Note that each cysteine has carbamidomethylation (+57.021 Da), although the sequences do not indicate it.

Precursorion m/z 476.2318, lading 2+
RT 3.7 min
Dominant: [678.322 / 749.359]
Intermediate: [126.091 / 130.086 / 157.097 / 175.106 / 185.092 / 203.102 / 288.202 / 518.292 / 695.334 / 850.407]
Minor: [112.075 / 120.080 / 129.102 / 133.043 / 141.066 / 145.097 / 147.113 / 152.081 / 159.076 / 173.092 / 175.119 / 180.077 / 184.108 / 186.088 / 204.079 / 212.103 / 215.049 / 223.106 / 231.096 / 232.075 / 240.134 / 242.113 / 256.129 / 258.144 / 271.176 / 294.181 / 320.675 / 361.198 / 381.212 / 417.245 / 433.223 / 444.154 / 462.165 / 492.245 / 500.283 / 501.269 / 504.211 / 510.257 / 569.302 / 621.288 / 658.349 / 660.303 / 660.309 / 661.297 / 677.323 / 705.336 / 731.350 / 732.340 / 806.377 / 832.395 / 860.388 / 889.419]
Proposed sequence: TTACTELR, probability 0.99
Explained intensity: 65%
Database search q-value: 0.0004
Fragment matches:
y1 175.119
y2 288.202
y3 417.245
y4 518.292
y5 678.322
y6 749.359
y7 850.407
b2 203.102
y2-NH3 271.176
y4-H2O 500.283
y4-NH3 501.269
y5-H2O 660.309
y5-NH3 661.297
y6-H2O 731.350
y6-NH3 732.340
y7-H2O 832.395
b2-H2O 185.092
b3-H2O 256.129
a2 175.106
int(TA-CO) 145.097
int(TA) 173.092
int(AC-CO) 204.079
int(TE) 231.096
int(AC) 232.075
int(ACTE) 462.165
int(CTEL) 504.211
Imm-C(cam) 133.043

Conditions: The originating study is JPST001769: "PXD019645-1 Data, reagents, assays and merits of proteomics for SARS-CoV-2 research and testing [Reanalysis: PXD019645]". Protease: trypsin. The mass spectrometer used for acquisition was Orbitrap Fusion Lumos.